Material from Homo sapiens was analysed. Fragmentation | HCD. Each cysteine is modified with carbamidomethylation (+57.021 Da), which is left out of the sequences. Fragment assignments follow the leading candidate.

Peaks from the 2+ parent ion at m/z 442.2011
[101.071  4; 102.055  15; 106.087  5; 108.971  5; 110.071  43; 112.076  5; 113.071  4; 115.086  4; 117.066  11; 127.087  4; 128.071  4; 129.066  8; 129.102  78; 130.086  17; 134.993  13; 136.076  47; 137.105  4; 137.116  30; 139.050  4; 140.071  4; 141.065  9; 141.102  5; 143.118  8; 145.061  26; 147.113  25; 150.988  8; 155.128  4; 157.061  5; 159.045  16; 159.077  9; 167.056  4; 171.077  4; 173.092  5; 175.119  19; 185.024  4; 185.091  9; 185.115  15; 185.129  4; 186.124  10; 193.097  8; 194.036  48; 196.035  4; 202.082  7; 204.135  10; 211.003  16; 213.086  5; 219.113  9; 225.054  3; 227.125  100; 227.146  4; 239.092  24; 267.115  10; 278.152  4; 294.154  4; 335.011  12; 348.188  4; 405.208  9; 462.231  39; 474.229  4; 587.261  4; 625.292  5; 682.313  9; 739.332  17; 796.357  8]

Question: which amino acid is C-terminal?
Lysine, i.e. K.

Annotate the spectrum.
147.113 [y1], 204.135 [y2], 348.188 [y4], 405.208 [y5], 462.231 [y6], 625.292 [y7], 682.313 [y8], 739.332 [y9], 796.357 [y10], 145.061 [b2], 202.082 [b3], 129.102 [y1-H2O], 130.086 [y1-NH3], 186.124 [y2-H2O], 117.066 [a2], 136.076 [imm Y]

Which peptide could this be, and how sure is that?
SGGGYGGGSGK
Probability correct: 99%
Other possibilities: none in contention

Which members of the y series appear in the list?
y1, y2, y4, y5, y6, y7, y8, y9 and y10.

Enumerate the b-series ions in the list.
b2 and b3.